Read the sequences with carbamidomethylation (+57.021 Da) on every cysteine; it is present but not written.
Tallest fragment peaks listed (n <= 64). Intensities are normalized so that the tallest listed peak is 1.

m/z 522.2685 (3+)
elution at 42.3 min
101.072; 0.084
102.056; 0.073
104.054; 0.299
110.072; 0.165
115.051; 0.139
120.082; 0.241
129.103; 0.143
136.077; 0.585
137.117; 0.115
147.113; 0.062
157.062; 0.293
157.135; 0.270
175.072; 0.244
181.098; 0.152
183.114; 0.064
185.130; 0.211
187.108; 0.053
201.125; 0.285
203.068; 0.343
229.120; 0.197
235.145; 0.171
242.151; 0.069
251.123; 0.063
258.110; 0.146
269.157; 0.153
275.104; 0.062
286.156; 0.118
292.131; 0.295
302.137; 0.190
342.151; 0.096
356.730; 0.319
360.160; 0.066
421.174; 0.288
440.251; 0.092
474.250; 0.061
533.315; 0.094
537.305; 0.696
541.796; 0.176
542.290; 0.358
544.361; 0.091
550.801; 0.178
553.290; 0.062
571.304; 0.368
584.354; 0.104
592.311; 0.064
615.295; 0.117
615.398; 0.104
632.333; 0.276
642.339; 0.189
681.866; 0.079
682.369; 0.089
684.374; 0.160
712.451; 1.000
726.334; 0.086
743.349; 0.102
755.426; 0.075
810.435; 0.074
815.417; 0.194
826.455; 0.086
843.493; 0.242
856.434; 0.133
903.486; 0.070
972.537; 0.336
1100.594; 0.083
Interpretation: SDVYQEMPAQLRK (almost certain, 99%)
Theoretical neutral mass: 1563.7715 Da | Precursor mass error: +7.8 ppm | Intensity explained: 52% | Backbone bonds with an ion: 9 of 12 | From protein: 2-oxoisovalerate dehydrogenase subunit alpha, mitochondrial (BCKDHA, P12694) | Location: 410-422 | Neutral mass: 1563.784 Da
Peaks accounted for:
ion	m/z
imm Q	101.072
imm E	102.056
imm M	104.054
y1-H2O	129.103
imm Y	136.077
y1	147.113
a2	175.072
b2	203.068
int QL	242.151
int QE	258.110
int YQ	292.131
b3	302.137
y6 2+	356.730
int YQE	421.174
y9-H2O 2+	541.796
y9-NH3 2+	542.290
y4	544.361
y9 2+	550.801
y5	615.398
y10 2+	632.333
y11 2+	681.866
y11 2+ iso1	682.369
y6	712.451
y7	843.493
y8	972.537
y9	1100.594

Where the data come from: Source organism: Homo sapiens. Sample conditions: extract: whole proteome; method: triplex SILAC (light/medium/heavy), basic reversed-phase fractionation, Q Exactive; silac mix: light DMSO, medium lenalidomide 1 uM, heavy lenalidomide 10 uM; fraction: 21. Fragmentation: HCD.